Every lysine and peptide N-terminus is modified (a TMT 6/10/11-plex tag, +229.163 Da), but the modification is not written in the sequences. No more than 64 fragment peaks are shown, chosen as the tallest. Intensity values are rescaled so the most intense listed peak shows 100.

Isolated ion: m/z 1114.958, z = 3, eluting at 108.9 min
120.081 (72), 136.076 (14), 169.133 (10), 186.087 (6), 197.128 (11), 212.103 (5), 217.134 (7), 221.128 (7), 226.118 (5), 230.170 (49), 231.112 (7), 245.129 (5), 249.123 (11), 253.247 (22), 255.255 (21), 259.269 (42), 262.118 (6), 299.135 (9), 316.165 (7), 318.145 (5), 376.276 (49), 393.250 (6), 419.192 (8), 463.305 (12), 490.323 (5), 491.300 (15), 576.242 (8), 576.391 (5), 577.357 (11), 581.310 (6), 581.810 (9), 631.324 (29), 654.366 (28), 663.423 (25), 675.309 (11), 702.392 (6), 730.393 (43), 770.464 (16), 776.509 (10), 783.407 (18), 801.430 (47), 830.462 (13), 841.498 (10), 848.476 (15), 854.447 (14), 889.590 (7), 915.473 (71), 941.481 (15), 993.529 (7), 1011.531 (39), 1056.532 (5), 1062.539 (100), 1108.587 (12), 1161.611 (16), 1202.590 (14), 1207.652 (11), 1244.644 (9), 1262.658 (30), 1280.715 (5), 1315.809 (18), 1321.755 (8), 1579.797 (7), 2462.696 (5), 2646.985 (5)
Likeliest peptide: FISPSSYPVITFGPFASPTEVLISLSK
Assignment confidence: 99%
Formula: C154[13C]8H250N30[15N]2O43; Calculated monoisotopic mass: 3341.8569 Da; Intensity explained: 34%; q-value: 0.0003; Observed mass: 3341.852 Da; Stretches of unproven order: F1-I2, P4-S6, I10-S17, P18-V21
Annotation: 120.081: immonium F, 136.076: immonium Y, 230.170: tag ion, 316.165: internal PFA, 376.276: y1, 463.305: y2, 490.323: b2, 576.391: y3, 577.357: b3, 663.423: y4, 776.509: y5, 830.462: b6-H2O, 848.476: b6, 889.590: y6, 993.529: b7-H2O, 1011.531: b7, 1108.587: b8, 1207.652: b9, 1315.809: y10

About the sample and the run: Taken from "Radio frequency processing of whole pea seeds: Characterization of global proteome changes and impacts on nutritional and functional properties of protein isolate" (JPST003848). Organism of origin: Lathyrus oleraceus subsp. oleraceus. Sample conditions: material: seed protein isolate. Proteins were proteolysed with trypsin. Data were collected on Q Exactive.